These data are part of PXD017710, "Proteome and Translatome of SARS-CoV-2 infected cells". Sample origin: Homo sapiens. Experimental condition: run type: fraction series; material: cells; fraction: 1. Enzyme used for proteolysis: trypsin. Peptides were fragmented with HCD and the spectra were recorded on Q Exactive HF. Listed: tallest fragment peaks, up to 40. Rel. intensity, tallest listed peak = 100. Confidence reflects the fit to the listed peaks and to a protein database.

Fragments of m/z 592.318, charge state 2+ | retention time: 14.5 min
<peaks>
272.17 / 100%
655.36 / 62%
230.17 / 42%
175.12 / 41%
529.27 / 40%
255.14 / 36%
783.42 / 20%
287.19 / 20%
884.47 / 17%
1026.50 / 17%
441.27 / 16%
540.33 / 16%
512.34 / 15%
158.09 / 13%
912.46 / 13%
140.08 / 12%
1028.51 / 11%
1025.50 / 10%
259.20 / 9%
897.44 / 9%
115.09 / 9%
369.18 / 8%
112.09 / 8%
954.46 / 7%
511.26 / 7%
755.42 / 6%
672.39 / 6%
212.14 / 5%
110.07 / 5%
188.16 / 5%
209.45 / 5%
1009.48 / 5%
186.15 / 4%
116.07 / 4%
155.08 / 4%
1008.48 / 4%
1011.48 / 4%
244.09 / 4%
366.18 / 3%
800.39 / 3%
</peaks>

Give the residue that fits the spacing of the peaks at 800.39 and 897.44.
The separation is 97.05, consistent with proline (P) at residue mass 97.05.

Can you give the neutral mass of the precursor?
1182.621 Da = 2 × (m/z − 1.00728).

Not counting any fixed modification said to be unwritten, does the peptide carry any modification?
Yes, the peptide bears a TMT 6/10/11-plex tag on the N-terminus.

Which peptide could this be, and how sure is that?
[TMT6plex]-GPGVDQEPR - 0.99

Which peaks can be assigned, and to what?
112.09 = immonium R-NH3 | 155.08 = internal PG | 158.09 = y1-NH3 | 175.12 = y1 | 230.17 = whole tag | 244.09 = internal DQ | 255.14 = y2-NH3 | 259.20 = a1 | 272.17 = y2 | 287.19 = b1 | 369.18 = internal PGVD | 441.27 = b3 | 511.26 = y4-H2O | 512.34 = a4 | 529.27 = y4 | 540.33 = b4 | 655.36 = b5 | 755.42 = a6 | 783.42 = b6 | 800.39 = y7 | 884.47 = a7 | 897.44 = y8 | 912.46 = b7

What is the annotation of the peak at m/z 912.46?
m/z 912.46 represents b7, namely the first 7 residues (GPGVDQE), charge 1+.

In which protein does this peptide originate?
Desmocollin-2 (DSC2, Q02487), residues 175 to 183.

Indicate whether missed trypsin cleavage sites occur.
None present.